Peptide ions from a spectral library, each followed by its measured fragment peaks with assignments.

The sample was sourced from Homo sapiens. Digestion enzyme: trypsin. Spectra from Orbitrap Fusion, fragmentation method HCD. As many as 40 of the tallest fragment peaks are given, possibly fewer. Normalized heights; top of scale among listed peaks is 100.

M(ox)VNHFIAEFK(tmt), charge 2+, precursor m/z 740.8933
```text
110.07 (25) Imm-H
173.46 (18)
219.12 (12) a2
224.11 (10) internal NH-CO
230.17 (33) cleaved tag
247.11 (9) b2
248.18 (11)
252.11 (15) internal NH
285.13 (9) internal HF
361.15 (11) b3
376.28 (56) y1
399.18 (12) internal NHF
406.22 (14)
429.27 (12)
434.21 (12) b4-CH4SO
470.22 (12) a4
475.34 (21)
498.21 (18) b4
523.34 (39) y2
553.29 (10)
560.82 (12) y7++
581.28 (20) b5-CH4SO
592.33 (31)
612.40 (16)
617.29 (12) a5
645.28 (14) b5
652.39 (32) y3
694.37 (10) b6-CH4SO
705.41 (32) y4-H2O
708.90 (23) precursor-CH4SO++
723.42 (100) y4
727.43 (11)
758.36 (10) b6
833.47 (19)
836.51 (93) y5
961.53 (15)
983.58 (68) y6
1100.60 (21)
1120.64 (13) y7
1121.54 (10)
```
Assignment confidence: 99%

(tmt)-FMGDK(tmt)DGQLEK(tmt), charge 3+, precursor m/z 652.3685
```text
173.46 (15)
230.17 (41) cleaved tag
349.24 (5) a1
376.28 (14) y1
377.24 (12) b1
505.32 (9) y2
508.28 (6) b2
519.30 (4) b5++
576.31 (5)
576.81 (66) b6++
605.32 (5) b7++
618.40 (12) y3
637.89 (5)
638.39 (51) y7++
646.37 (16) precursor-H2O+++
647.36 (9)
669.35 (14) b8++
680.33 (33) b4
724.41 (15) y9++
725.90 (6) b9++
789.93 (24) y10++
799.42 (10)
803.48 (56) y5
863.47 (25)
890.47 (6)
890.97 (16)
898.48 (5)
898.98 (45)
899.49 (100)
914.99 (5)
918.51 (8) y6
995.49 (4)
996.49 (6)
998.50 (5)
1640.84 (7)
1642.83 (7)
1644.85 (6)
1645.87 (7)
1646.85 (7)
1928.78 (5)
```
Assignment confidence: 99%

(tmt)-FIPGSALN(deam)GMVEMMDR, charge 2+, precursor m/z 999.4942
```text
120.08 (3) Imm-F
173.46 (36)
175.12 (22) y1
230.17 (28) cleaved tag
349.24 (14) a1
376.28 (3)
377.24 (72) b1
462.33 (21) a2
490.32 (60) b2
541.26 (4) internal PGSALN(deam)
552.22 (7) y4
659.87 (4)
660.37 (6)
700.25 (17)
754.83 (4) y14++
761.40 (6)
802.47 (4) b6
935.52 (4)
948.99 (5)
950.02 (5)
967.55 (3)
968.40 (60) y8
989.99 (6)
1030.58 (12) b8
1083.43 (6) y9
1087.60 (5) b9
1196.51 (5) y10
1218.64 (6) b10
1296.75 (8)
1297.76 (17)
1334.54 (5)
1411.61 (9) y13
1446.75 (3) b12
1508.65 (100) y14
1621.74 (11) y15
1768.80 (5)
1824.85 (5)
1840.84 (10)
1841.84 (14)
1843.86 (14)
```
Assignment confidence: 90%